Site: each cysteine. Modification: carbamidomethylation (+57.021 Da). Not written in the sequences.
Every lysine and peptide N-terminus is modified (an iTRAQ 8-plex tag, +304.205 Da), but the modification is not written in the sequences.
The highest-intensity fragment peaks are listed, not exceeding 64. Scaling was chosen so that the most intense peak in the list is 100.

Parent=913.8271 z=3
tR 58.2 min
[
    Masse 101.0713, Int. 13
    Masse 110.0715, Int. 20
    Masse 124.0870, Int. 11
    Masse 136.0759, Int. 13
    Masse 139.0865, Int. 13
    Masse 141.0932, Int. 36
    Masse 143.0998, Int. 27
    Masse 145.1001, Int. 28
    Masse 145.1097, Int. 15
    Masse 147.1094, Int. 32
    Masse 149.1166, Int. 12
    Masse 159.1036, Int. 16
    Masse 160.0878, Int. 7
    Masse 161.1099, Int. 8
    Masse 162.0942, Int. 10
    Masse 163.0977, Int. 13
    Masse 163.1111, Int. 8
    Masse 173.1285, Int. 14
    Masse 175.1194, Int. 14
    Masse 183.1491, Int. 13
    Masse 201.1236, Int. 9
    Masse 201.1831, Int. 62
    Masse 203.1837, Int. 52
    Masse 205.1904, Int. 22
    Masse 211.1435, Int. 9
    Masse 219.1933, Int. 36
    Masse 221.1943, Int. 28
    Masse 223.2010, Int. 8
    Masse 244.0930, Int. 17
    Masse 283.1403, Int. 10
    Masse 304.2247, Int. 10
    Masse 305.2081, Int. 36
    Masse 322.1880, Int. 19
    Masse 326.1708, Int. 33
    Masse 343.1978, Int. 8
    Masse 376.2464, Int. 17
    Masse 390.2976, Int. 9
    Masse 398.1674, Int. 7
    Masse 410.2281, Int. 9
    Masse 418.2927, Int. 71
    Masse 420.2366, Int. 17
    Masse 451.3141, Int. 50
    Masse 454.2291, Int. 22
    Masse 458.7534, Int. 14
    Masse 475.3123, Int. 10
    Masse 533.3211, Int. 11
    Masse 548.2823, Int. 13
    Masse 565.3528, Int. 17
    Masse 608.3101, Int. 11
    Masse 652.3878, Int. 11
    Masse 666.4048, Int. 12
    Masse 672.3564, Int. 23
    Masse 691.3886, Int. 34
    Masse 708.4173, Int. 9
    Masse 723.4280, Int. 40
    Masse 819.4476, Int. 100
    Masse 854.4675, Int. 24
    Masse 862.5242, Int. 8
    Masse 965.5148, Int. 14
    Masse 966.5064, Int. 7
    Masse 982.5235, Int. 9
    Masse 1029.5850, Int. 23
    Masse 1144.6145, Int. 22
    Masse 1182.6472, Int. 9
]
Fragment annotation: 101.0713 is immonium Q | 305.2081 is tag ion | 326.1708 is int PLD | 390.2976 is a1 | 418.2927 is b1 | 451.3141 is y1 | 454.2291 is int DQPL | 475.3123 is b2 | 565.3528 is y2 | 666.4048 is y3 | 691.3886 is b4 | 723.4280 is y4 | 819.4476 is b5 | 854.4675 is y5 | 982.5235 is y6 | 1029.5850 is b7 | 1144.6145 is b8 | 1182.6472 is y8
Candidate: LGTDQPLDQATISLQMGTNK (prob. 99%)
PTMs: only the fixed ones
Calculated monoisotopic mass: 2738.4734 Da
Precursor mass error: -5.1 ppm
Bonds covered: 13 of 19
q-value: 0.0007
Protein: Calponin-1 (CNN1, P51911)
Taxon: Homo sapiens
Neutral mass: 2738.459 Da

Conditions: The origin of the sample is Homo sapiens. Sample conditions: material: uterosacral ligament connective tissue. Peptides were produced with trypsin as the protease. The instrument in this experiment was Q Exactive.